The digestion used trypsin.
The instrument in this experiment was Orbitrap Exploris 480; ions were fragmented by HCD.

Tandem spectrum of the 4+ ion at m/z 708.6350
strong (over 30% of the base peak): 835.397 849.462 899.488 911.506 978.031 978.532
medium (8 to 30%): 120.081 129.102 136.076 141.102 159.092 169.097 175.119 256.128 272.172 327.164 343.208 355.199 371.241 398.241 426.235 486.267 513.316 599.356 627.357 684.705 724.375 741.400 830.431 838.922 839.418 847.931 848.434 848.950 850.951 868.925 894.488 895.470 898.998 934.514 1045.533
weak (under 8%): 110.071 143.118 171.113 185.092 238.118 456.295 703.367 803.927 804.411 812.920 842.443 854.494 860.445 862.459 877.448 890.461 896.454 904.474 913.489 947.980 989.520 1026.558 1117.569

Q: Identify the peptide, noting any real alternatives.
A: ADYDRITPLKDATFSILGLNNGIAPR
Assignment confidence: 0.99
Other candidates: nothing close

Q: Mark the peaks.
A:
175.119  y1 +R
272.172  y2 +P
343.208  y3 +A
456.295  y4 +I
513.316  y5 +G
627.357  y6 +N
741.400  y7 +N
854.494  y8 +L
911.506  y9 +G
835.397  b7
1045.533  b9 +PL
804.411  b14²⁺
847.931  b15²⁺ +S
904.474  b16²⁺ +I
989.520  b18²⁺ +LG
830.431  b23³⁺
724.375  y7-NH3
894.488  y9-NH3
838.922  b15-H2O²⁺
839.418  b15-NH3²⁺
895.470  b16-H2O²⁺
398.241  internal LGLN
120.081  imm(F)
136.076  imm(Y)
848.434  b15²⁺ iso1
Probable co-eluting peptide: APSAVPLRVDFAGGWLDVPR, charge 3, m/z 708.39; its peaks: b2 169.097, b3 256.128, y3 371.241, b5 426.235, y4 486.267, y5 599.356